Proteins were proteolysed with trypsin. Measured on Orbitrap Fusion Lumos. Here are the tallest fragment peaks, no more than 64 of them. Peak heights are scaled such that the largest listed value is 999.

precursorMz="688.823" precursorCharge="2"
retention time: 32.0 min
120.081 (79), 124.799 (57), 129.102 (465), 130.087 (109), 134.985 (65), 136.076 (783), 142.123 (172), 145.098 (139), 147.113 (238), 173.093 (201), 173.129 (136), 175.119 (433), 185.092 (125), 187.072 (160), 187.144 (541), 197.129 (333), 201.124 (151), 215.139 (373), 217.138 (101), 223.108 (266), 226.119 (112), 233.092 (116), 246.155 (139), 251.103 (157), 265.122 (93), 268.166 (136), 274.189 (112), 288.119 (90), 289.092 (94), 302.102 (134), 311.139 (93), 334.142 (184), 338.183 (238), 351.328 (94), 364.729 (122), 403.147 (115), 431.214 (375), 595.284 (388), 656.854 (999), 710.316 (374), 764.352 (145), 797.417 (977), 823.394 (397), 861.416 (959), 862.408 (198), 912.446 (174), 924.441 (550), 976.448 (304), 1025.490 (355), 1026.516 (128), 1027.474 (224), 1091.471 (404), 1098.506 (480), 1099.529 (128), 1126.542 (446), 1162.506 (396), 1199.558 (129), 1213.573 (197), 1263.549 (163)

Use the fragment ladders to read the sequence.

The precursor at m/z 688.823, charge 2+, has a neutral mass of 1375.631 Da.

The y-ion series, read from the C-terminus, with a start of 19.018 (water plus a proton):
y1 175.119: +156.101 = R
y2 338.183: +163.064 = Y
y4 595.284: +257.101 = tentatively A + W, or E + Q, order unknown
y5 710.316: +115.032 = D
y6 823.394: +113.078 = L/I
y7 924.441: +101.047 = T
y8 1025.490: +101.049 = T
y9 1126.542: +101.052 = T
y10 1213.573: +87.031 = S
The whole peptide (MH+) lies 163.07 above the last y ion, matching Y

What the steps support is YSTTTLD[257.101]YR; they leave the rest open. Mass does not tell L from I, so L stands for either.

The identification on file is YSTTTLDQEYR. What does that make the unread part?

- QE: calculated 257.101, observed 257.101
Peptide mass: 1375.626 Da (calculated).

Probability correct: 99%
Peak annotations:
136.076,imm Y
175.119,y1
223.108,a2
233.092,b2-H2O
251.103,b2
334.142,b3-H2O
338.183,y2
431.214,int TTLD
595.284,y4
710.316,y5
764.352,b7-H2O
823.394,y6
924.441,y7
1025.490,y8
1126.542,y9
1213.573,y10